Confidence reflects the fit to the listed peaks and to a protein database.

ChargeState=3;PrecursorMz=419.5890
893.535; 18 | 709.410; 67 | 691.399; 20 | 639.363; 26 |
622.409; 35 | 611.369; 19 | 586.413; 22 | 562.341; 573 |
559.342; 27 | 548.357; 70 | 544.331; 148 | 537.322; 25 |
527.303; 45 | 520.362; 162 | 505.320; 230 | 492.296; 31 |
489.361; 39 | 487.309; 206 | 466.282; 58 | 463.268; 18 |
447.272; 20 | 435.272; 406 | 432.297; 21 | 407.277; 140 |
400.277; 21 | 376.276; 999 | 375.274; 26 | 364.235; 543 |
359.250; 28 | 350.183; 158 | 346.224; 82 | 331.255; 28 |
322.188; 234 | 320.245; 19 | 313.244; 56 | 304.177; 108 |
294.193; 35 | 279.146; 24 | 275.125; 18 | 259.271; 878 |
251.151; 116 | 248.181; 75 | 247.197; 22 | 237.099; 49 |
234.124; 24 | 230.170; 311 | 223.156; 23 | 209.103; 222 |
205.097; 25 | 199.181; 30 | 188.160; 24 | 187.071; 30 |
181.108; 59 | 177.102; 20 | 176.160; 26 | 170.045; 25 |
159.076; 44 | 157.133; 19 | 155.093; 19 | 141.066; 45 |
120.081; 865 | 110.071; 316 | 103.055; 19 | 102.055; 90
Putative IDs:
- LLHAIFGEK(tmt) (confidence 98%)
Modifications: a TMT 6/10/11-plex tag on K9 | Molecular formula: C57[13C]4H98N13[15N]O14 | Calculated monoisotopic mass: 1255.7491 Da | Share of listed intensity explained: 75% | Bond coverage: 6 of 8 | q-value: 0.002 | From protein: DNA-directed RNA polymerase subunit beta (rpoB, P37870) | Taxon: Bacillus subtilis | Neutral mass: 1255.745 Da
Explained peaks: 376.276 [y1]; 505.320 [y2]; 562.341 [y3]; 709.410 [y4]; 893.535 [y6]; 447.272 [y6++]; 364.235 [b3]; 435.272 [b4]; 548.357 [b5]; 359.250 [y1-NH3]; 487.309 [y2-H2O]; 544.331 [y3-H2O]; 691.399 [y4-H2O]; 346.224 [b3-H2O]; 199.181 [a2]; 407.277 [a4]; 520.362 [a5]; 159.076 [int GE-CO]; 177.102 [int FG-CO]; 181.108 [int HA-CO]; 187.071 [int GE]; 205.097 [int FG]; 209.103 [int HA]; 223.156 [int LH-CO]; 251.151 [int LH]; 322.188 [int LHA]; 102.055 [imm. E]; 110.071 [imm. H]; 120.081 [imm. F]; 230.170 [cleaved tag]

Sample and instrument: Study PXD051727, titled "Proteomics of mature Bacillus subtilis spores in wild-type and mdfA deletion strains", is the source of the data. Taxonomy: Bacillus subtilis PY79. Experimental condition: strain: PY79; material: mature spores; extract: high pH reversed-phase peptide fraction; fraction: 6. The peptides come from proteins digested with trypsin. The measurements were made on Orbitrap Fusion.